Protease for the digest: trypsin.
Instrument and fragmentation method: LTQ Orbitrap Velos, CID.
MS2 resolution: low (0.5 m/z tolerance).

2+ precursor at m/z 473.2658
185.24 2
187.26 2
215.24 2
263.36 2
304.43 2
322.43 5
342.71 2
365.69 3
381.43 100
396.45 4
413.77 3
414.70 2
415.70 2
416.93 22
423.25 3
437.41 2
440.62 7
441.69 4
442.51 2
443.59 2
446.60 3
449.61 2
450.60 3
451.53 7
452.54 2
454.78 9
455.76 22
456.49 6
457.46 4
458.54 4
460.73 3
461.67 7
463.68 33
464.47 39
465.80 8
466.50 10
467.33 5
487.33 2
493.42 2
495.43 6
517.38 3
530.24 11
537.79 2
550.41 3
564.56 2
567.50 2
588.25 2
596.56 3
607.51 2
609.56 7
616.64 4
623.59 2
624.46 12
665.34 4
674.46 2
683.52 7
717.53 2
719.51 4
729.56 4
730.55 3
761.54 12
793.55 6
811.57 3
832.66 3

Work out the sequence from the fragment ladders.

From precursor m/z 473.2658 and charge 2+, the neutral mass comes to 944.517 Da.

y ladder (C-terminus first), start = water + proton (19.018):
y(n) 396.45: +377.43 = a gap of unknown composition
y(n) 495.43: +98.98 = V
y(n) 624.46: +129.03 = E
y(n) 761.54: +137.08 = H
y(n) 832.66: +71.12 = A
From the last y ion up to MH+: 112.86 = L/I

The b-ion series, read from the N-terminus, with a start of 1.007 (one proton):
b2 185.24: +184.23 = maybe A + L/I, or P + S; order not shown
b(n) 550.41: +365.17 = a gap of unknown composition
b(n) 793.55: +243.14 = maybe D + K/Q, or E + N, or G + W, or R + S; order not shown
Delta (MH+ - H2O - last b): 133.96 = a gap of unknown composition

These singly charged ions give only part of the sequence: LAHEV(243.14 Da)(133.96 Da). Mass does not tell L from I, so L stands for either.

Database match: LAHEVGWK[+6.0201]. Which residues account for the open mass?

The gap of 243.14 is GW, calculated 243.101.
The gap of 133.96 is K[+6.0201], calculated 134.115.
Calculated mass 944.518 Da; observed 944.517 Da.

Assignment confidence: near certain
Fragment matches: 185.24 b2 | 381.43 y6++ | 396.45 y3 | 416.93 y7++ | 464.47 prec-H2O++ | 495.43 y4 | 550.41 b5 | 624.46 y5 | 761.54 y6 | 793.55 b7 | 832.66 y7